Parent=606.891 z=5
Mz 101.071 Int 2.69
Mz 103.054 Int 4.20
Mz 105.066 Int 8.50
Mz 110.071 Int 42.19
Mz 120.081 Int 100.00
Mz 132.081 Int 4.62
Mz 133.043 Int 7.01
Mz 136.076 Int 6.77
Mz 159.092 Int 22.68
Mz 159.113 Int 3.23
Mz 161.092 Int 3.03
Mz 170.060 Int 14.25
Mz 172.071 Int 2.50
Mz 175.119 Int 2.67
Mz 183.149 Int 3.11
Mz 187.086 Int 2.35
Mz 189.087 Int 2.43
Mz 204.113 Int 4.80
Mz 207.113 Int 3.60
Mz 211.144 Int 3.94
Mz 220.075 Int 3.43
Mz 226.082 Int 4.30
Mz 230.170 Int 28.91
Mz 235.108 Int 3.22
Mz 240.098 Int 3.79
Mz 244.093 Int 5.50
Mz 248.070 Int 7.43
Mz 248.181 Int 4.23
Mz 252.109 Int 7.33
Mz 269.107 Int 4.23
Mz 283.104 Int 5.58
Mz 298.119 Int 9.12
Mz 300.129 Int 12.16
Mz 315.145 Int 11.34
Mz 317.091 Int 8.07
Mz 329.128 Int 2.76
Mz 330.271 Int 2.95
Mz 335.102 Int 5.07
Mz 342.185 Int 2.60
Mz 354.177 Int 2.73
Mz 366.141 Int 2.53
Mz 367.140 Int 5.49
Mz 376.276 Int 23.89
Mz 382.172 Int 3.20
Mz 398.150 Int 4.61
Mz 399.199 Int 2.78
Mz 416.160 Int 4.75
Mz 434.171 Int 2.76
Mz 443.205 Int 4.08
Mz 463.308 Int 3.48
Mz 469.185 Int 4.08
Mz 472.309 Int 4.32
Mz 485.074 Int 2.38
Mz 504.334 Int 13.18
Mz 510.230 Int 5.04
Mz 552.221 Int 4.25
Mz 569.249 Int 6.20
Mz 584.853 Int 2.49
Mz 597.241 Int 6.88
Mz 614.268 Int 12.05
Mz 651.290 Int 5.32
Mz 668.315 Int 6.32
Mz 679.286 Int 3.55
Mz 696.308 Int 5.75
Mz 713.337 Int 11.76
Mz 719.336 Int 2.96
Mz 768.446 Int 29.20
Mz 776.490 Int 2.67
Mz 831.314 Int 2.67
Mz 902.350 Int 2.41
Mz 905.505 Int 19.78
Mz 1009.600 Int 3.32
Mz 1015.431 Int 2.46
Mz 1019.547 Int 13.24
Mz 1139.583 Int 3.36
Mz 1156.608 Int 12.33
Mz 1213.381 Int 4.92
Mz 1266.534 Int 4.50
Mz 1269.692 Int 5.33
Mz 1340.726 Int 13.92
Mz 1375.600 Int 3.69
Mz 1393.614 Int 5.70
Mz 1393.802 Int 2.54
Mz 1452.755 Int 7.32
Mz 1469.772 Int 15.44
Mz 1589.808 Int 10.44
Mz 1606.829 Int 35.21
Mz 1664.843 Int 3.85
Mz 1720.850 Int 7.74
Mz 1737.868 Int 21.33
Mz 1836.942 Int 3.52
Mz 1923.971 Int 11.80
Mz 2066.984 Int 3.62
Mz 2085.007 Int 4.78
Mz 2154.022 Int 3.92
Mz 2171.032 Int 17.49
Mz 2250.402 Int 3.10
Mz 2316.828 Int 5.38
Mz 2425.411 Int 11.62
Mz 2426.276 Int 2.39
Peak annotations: 376.28 is y1, 504.33 is y2, 768.45 is y4, 905.51 is y5, 1019.55 is y6, 1156.61 is y7, 1269.69 is y8, 1340.73 is y9, 1469.77 is y10, 1606.83 is y11, 1737.87 is y12, 1836.94 is y13, 1923.97 is y14, 2171.03 is y16, 315.15 is b2, 443.21 is b3, 614.27 is b5, 713.34 is b6, 1139.58 is y7-NH3, 1452.76 is y10-NH3, 1589.81 is y11-NH3, 1720.85 is y12-NH3, 2066.98 is y15-NH3, 2154.02 is y16-NH3, 298.12 is b2-NH3, 597.24 is b5-NH3, 696.31 is b6-NH3, 172.07 is int GN, 207.11 is int FS-CO, 220.08 is int SC[+57.0215]-CO, 235.11 is int FS, 248.07 is int SC[+57.0215], 252.11 is int HN, 269.11 is int MH, 300.13 is int QGN, 317.09 is int SC[+57.0215]S-H2O, 335.10 is int SC[+57.0215]S, 398.15 is int MHE, 399.20 is int QGNV, 434.17 is int SC[+57.0215]SV, 469.19 is int MHEA, 101.07 is imm. Q, 110.07 is imm. H, 120.08 is imm. F, 133.04 is imm. C(cam), 136.08 is imm. Y, 159.09 is imm. W, 230.17 is cleaved tag
First choice: WQQGNVFSC[+57.0215]SVMHEALHNHYTQK[+229.1629]
Confidence: confident, 99%
Monoisotopic mass: 3029.4228 Da; Intensity explained: 74%; Bond coverage: 18 of 22; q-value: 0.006; Measured neutral mass: 3029.419 Da

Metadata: The specimen is from Homo sapiens. Sample details: material: esophageal biopsy; multiplexed: Barrett's esophagus, paired adjacent normal and non-Barrett's control biopsies. The protein sample was treated with trypsin for digestion. Instrument: Q Exactive HF-X. These are deconvoluted peaks, so an ion of higher charge, the precursor included, can appear at its 1+ m/z.